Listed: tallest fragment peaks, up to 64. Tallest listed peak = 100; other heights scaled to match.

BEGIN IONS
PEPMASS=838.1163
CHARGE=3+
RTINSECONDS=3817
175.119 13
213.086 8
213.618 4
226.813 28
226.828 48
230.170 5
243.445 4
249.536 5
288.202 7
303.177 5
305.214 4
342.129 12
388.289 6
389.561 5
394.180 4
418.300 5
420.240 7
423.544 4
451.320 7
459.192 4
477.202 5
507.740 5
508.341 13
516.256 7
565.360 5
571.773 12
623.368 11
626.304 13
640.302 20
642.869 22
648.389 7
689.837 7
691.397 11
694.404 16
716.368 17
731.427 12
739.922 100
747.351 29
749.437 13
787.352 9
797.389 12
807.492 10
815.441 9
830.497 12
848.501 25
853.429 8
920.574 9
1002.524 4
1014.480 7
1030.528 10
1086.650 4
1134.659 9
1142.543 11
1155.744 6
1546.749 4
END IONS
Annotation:
ion	m/z
y1	451.320
y2	508.341
y3	623.368
y4	694.404
y5	807.492
y6	920.574
y8	1134.659
b1	420.240
b4	787.352
b4(2+)	394.180
b6	1014.480
b6(2+)	507.740
b7	1142.543
b7(2+)	571.773
b8(2+)	640.302
b9(2+)	689.837
b10(2+)	747.351
b12(2+)	853.429
intact tag	305.214
Proposed peptide: (+304.21)-DHDDVQQHVDVLLADGK(+304.21) (prob. 0.99)
Modifications: a TMTpro tag on the N-terminus and a TMTpro tag on K17
Molecular formula: C96[13C]14H176N26[15N]4O36
Calculated mass: 2511.3215 Da
Mass error: +2.2 ppm
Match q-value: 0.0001
Neutral mass: 2511.327 Da
Residues whose order the peaks leave open: H2-D4, V5-Q6

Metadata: The sample was digested using trypsin. Data acquired on Orbitrap Fusion Lumos.